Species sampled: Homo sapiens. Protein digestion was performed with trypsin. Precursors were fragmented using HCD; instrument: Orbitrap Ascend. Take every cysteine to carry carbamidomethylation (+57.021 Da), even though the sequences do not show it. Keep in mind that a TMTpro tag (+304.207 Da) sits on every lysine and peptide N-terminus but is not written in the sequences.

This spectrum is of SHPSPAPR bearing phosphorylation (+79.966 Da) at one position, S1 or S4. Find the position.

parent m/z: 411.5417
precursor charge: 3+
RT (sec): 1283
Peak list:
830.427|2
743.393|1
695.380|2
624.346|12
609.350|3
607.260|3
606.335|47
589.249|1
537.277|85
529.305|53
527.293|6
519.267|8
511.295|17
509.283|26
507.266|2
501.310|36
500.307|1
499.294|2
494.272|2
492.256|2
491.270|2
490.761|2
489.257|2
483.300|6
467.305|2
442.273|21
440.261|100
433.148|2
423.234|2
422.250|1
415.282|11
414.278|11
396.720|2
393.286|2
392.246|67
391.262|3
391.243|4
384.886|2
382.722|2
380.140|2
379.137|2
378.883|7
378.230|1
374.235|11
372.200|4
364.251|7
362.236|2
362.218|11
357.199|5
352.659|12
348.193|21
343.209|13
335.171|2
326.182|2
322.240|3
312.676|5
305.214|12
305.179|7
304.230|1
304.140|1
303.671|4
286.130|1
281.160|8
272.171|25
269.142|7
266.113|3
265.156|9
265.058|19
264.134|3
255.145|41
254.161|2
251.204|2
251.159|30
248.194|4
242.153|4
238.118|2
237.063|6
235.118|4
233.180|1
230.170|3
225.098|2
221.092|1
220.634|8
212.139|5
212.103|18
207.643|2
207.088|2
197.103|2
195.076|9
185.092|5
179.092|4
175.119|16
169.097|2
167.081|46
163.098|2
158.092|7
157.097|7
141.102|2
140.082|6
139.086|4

Site assignment: S4 (SHPS(ph)PAPR). S4, not S1, is consistent with y6^2 at 352.659, b1 at 392.246 and b2 at 529.305.

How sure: 0.99
What each peak is: PA-28 internal at 141.102 | y1-17 at 158.092 | PA internal at 169.097 | y1 at 175.119 | y4^2 at 220.634 | HP internal at 235.118 | PS(ph)-28 internal at 237.063 | y2-18 at 254.161 | y2-17 at 255.145 | PS(ph) internal at 265.058 | b2^2 at 265.156 | y2 at 272.171 | y6-98^2 at 303.671 | intact tag at 305.214 | y3-17 at 326.182 | y3 at 343.209 | b4-98^2 at 348.193 | y6^2 at 352.659 | a1 at 364.251 | y7-98^2 at 372.200 | parent-98^3 at 378.883 | b1 at 392.246 | b5-98^2 at 396.720 | y4-18 at 422.250 | y4-17 at 423.234 | PS(ph)PA internal at 433.148 | y4 at 440.261 | a2 at 501.310 | y5-98 at 509.283 | b2-18 at 511.295 | b2 at 529.305 | y5-18 at 589.249 | y6-98 at 606.335 | y5 at 607.260 | b4-98 at 695.380 | y7-98 at 743.393